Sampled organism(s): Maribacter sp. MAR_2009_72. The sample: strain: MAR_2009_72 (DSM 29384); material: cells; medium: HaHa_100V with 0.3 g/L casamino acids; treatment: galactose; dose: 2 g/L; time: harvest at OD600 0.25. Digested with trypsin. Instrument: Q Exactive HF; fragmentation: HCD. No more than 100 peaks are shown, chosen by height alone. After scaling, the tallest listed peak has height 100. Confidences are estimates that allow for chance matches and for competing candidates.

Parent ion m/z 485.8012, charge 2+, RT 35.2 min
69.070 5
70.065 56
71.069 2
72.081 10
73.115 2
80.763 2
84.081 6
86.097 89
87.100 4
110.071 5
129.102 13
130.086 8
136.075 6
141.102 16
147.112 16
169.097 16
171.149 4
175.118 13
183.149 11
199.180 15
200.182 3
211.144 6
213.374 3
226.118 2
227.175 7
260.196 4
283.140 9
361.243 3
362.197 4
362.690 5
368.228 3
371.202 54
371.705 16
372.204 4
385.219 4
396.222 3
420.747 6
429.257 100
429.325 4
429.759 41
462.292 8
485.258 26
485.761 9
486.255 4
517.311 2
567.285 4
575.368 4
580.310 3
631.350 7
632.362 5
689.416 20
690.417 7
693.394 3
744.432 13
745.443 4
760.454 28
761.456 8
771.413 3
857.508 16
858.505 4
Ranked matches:
* IPANITTLK (confidence 0.99)
Calculated mass: 969.5859 Da; Precursor mass error: +2.0 ppm; Matched intensity: 66%; Bonds covered: 8 of 8; Observed mass: 969.588 Da; Residues whose order the peaks leave open: none
Peak assignments: 147.112 [y1], 260.196 [y2], 361.243 [y3], 462.292 [y4], 689.416 [y6], 760.454 [y7], 857.508 [y8], 429.257 [y8^2], 211.144 [b2], 396.222 [b4], 129.102 [y1-H2O], 130.086 [y1-NH3], 420.747 [y8-NH3^2], 693.394 [b7-H2O], 183.149 [a2], 368.228 [a4], 141.102 [internal PA-CO], 169.097 [internal PA], 283.140 [internal PAN], 70.065 [Imm-P], 84.081 [Imm-K-NH3], 86.097 [Imm-L/I], 71.069 [Imm-P iso1], 87.100 [Imm-L/I iso1], 429.759 [y8^2 iso1], 690.417 [y6 iso1], 761.456 [y7 iso1], 858.505 [y8 iso1]